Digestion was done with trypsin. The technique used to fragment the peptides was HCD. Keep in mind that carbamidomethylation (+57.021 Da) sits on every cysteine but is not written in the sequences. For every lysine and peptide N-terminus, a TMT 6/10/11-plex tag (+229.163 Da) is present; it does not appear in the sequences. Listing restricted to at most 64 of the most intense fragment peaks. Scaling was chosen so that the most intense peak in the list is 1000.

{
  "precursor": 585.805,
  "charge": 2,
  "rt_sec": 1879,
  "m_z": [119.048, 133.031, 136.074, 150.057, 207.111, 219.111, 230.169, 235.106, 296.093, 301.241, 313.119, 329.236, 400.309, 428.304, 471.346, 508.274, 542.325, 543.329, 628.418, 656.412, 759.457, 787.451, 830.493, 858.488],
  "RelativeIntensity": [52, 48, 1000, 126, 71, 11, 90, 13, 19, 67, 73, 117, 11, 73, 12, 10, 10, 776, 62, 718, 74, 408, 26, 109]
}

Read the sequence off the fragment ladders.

The precursor sits at m/z 585.805 with charge 2+, so the neutral mass is 1169.595 Da.

Series: b; read from: N-terminus; start: a proton (1.007):
b1 329.236: +328.229 = V with the terminal +229.16
b2 428.304: +99.068 = V
b3 543.329: +115.025 = D
b4 656.412: +113.083 = L/I
b5 787.451: +131.039 = M
b6 858.488: +71.037 = A
Delta (MH+ - H2O - last b): 294.10 = possibly F + M(+15.99), or M + Y

These singly charged ions give only part of the sequence: VVDLMA<294.10>. Each L may be isoleucine.

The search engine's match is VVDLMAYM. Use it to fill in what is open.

The gap of 294.10 is YM, calculated 294.104.
Calculated mass 1169.603 Da; observed 1169.595 Da.

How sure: 0.99
Peak labels: y1 +M at 150.057 | y2 +Y at 313.119 | b1 +V at 329.236 | b2 +V at 428.304 | b3 +D at 543.329 | b4 +L at 656.412 | b5 +M at 787.451 | b6 +A at 858.488 | a1 at 301.241 | a2 at 400.309 | a4 at 628.418 | a5 at 759.457 | a6 at 830.493 | int(AY-CO) at 207.111 | int(AY) at 235.106 | Imm-Y at 136.074 | tag ion at 230.169